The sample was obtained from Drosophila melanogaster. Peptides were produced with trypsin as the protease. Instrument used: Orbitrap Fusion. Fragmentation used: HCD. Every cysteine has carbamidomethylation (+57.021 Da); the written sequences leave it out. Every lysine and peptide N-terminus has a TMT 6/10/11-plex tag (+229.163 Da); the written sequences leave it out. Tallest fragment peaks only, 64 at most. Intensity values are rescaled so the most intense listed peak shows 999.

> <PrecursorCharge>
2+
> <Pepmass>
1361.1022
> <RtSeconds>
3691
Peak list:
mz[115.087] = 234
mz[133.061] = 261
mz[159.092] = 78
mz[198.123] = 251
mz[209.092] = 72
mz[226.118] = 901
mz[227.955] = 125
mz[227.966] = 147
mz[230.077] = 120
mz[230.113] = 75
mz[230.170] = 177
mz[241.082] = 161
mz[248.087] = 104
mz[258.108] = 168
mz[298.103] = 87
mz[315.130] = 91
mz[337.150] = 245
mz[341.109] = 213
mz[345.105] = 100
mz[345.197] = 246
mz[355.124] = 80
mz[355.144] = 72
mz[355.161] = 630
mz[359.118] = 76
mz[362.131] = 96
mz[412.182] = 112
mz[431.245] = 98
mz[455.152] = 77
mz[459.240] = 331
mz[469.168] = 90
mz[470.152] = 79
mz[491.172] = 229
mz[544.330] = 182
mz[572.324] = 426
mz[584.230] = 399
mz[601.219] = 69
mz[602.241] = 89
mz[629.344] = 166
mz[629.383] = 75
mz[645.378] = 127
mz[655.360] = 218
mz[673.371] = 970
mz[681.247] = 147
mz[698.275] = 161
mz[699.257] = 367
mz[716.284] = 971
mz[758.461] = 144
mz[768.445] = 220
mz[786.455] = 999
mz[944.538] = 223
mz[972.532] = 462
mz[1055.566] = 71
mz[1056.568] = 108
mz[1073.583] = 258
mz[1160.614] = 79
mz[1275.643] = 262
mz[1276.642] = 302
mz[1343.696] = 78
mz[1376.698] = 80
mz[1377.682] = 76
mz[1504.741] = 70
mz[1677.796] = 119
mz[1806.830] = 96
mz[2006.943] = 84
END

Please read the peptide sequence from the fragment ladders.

In neutral form, the 2+ precursor at m/z 1361.1022 has a mass of 2720.190 Da.

y fragments, read from the C-terminus, starting with one water and one proton (19.018):
y1 133.061: +114.043 = N
y2 248.087: +115.026 = D
y? 362.131: +114.044 = a gap consistent with N, or G + G
y? 491.172: +129.041 = E
y? 716.284: +225.112 = a gap that fits P + Q (order open)
From the final y ion to the full peptide (MH+): 2004.91 = a gap of unknown composition

b series, read from the N-terminus, beginning at a proton (1.007):
b1 345.197: +344.190 = D with the terminal +229.16
b2 459.240: +114.043 = N
b3 572.324: +113.084 = L/I
b4 673.371: +101.047 = T
b5 786.455: +113.084 = L/I
b6 972.532: +186.077 = W
b7 1073.583: +101.051 = T
b8 1160.614: +87.031 = S
b9 1275.643: +115.029 = D
b10 1376.698: +101.055 = T
b11 1504.741: +128.043 = Q

b 1504.741 plus y 716.284 differs from the neutral mass plus two protons by 501.18 = a gap of unknown composition

Result: DNLTLWTSDTQ[gap 501.18][gap 225.112]E[gap 114.044]DN, incomplete where a mass is shown. Read L as L or I.

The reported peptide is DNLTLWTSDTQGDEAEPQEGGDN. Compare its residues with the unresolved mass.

- GDEAE: calculated 501.171, observed 501.18
- PQ: calculated 225.111, observed 225.112
- GG: calculated 114.043, observed 114.044
Calculated mass 2720.189 Da; observed 2720.190 Da.

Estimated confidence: 0.99
Interpreted peaks: y1 133.06 | y2 248.09 | y4 362.13 | y5 491.17 | y7 716.28 | b1 345.20 | b2 459.24 | b3 572.32 | b4 673.37 | b5 786.46 | b6 972.53 | b7 1073.58 | b8 1160.61 | b9 1275.64 | b10 1376.70 | b11 1504.74 | y2-H2O 230.08 | y4-NH3 345.11 | y6-H2O 601.22 | y7-H2O 698.28 | y7-NH3 699.26 | b4-H2O 655.36 | b5-H2O 768.45 | b7-H2O 1055.57 | a2 431.25 | a3 544.33 | a4 645.38 | a5 758.46 | a6 944.54 | int. PQ-CO 198.12 | int. PQ 226.12 | int. TQ 230.11 | int. QE 258.11 | int. QEG 315.13 | int. EPQ-H2O 337.15 | int. EPQ 355.16 | int. EGGD 359.12 | int. PQEG 412.18 | int. PQEGGD 584.23 | imm(W) 159.09 | cleaved tag 230.17 | b9 M+1 1276.64